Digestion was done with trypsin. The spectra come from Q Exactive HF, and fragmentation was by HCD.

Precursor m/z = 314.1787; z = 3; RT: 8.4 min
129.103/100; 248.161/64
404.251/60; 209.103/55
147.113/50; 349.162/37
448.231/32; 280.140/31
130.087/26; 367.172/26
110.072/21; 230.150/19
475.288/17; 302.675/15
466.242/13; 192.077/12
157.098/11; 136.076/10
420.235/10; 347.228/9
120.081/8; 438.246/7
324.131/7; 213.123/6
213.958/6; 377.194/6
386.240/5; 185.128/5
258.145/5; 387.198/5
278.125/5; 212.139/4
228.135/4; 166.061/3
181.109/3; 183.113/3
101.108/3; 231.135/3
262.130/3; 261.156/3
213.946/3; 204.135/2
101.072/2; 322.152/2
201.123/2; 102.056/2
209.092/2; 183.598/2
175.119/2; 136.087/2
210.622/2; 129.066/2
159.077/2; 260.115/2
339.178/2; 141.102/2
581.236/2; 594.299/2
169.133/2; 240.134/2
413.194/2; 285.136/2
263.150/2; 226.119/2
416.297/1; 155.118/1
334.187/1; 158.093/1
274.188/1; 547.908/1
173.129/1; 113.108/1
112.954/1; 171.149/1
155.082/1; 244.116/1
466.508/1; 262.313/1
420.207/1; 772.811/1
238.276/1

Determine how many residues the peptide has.
The peptide has 10 residues.

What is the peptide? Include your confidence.
AHASVAGVTK
Certainty: very strong, 99%

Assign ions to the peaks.
129.10 = y1-H2O, 248.16 = y2, 404.25 = y4, 209.10 = b2, 147.11 = y1, 349.16 = b4-H2O, 448.23 = b5-H2O, 280.14 = b3, 130.09 = y1-NH3, 367.17 = b4, 110.07 = Imm-H, 230.15 = y2-H2O, 475.29 = y5, 466.24 = b5, 157.10 = internal GV, 347.23 = y3, 438.25 = a5, 386.24 = y4-H2O, 258.15 = internal ASV, 228.14 = internal VAG, 181.11 = a2, 183.11 = internal VT-H2O, 101.11 = Imm-K, 231.14 = y2-NH3, 262.13 = b3-H2O, 101.07 = internal AG-CO, 201.12 = internal VT, 129.07 = internal AG, 159.08 = internal AS, 339.18 = a4, 594.30 = b7, 240.13 = internal ASV-H2O, 173.13 = internal VT-CO

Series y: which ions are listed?
y1, y2, y3, y4 and y5.

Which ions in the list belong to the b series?
b2, b3, b4, b5 and b7.

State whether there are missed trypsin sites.
Zero.

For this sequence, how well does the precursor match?
Error +0.5 ppm vs. calculated m/z 314.1785.